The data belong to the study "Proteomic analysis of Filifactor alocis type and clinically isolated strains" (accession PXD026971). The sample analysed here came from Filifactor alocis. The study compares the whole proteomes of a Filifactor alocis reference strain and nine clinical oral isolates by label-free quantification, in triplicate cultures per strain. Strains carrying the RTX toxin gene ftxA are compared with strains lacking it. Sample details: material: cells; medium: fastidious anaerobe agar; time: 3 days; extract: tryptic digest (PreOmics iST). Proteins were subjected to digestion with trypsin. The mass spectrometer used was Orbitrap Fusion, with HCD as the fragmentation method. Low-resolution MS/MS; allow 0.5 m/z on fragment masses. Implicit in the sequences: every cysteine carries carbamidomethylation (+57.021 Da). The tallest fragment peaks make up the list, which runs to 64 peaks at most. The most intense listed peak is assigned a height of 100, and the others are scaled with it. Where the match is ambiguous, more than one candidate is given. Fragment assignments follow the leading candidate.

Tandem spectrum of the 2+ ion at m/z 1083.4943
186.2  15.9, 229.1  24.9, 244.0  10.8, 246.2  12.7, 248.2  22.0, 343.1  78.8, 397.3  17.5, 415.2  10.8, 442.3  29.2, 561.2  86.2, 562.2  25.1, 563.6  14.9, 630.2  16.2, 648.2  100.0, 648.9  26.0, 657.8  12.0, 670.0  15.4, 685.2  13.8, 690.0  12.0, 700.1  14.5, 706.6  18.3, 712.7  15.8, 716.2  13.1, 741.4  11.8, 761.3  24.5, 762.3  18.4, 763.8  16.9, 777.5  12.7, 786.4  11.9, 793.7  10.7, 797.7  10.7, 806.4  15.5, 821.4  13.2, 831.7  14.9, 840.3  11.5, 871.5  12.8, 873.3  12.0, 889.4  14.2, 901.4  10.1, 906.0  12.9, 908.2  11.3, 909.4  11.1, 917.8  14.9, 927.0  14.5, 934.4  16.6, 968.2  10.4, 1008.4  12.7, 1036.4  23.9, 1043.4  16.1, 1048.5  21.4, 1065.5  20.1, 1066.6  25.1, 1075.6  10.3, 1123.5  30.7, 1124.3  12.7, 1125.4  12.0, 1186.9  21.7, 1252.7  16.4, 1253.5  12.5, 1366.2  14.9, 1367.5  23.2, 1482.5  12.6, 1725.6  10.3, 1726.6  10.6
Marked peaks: y2 (248.2), y5 (561.2), y6 (648.2), y7 (761.3), y8 (889.4), y9 (1036.4), y10 (1123.5), y11 (1252.7), y13++ (741.4), b2 (229.1), b3 (343.1), b4 (442.3), b6 (685.2), b9 (1043.4), y6-H2O (630.2), y8-H2O (871.5), y5 13C (562.2), y10 13C (1124.3)
Peptide candidates:
1. VENVNEDNESFQLSPSETK | near certain, 99%
Calculated monoisotopic mass: 2164.9760 Da
Matched intensity: 46%
Bond coverage: 12 of 18
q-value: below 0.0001
Protein's organism: Filifactor alocis
Measured neutral mass: 2164.974 Da